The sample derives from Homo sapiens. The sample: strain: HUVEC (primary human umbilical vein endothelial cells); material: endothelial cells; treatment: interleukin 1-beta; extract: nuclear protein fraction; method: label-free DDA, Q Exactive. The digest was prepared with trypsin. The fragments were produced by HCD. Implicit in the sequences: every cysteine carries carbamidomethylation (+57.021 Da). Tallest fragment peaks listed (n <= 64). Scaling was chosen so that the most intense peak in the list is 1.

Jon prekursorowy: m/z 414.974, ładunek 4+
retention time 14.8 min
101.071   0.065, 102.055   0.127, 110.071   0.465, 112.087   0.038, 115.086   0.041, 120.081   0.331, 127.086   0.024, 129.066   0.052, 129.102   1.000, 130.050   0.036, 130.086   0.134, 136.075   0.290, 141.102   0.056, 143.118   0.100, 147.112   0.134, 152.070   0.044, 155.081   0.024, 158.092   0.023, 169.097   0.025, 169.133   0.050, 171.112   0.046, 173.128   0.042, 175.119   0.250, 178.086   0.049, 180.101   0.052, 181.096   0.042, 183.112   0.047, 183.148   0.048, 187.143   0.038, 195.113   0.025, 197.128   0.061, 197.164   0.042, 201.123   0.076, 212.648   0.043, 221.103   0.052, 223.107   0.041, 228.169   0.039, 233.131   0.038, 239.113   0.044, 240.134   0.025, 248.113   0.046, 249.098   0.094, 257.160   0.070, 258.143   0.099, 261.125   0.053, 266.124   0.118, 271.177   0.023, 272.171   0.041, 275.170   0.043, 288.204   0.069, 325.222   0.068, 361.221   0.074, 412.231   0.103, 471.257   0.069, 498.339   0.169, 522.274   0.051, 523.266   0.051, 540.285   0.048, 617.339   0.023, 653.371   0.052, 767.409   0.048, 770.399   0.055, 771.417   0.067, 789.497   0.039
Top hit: VKIM(+15.99)LDSSNLQHQK (99%)
Formula: C70H121N21O23S; Theoretical neutral mass: 1655.8665 Da; Bonds covered: 7 of 13
Ions assigned: 129.102 = y1-H2O+; 110.071 = Imm-H; 147.112 = y1+; 130.086 = y1-NH3+; 412.231 = y3+; 258.143 = y2-NH3+; 257.160 = y2-H2O+; 471.257 = b4-NH3+; 101.071 = Imm-Q; 770.399 = y13-H2O++; 653.371 = y5+; 523.266 = y4-NH3+; 522.274 = y4-H2O+; 540.285 = y4+; 767.409 = y6+; 275.170 = y2+; 228.169 = b2+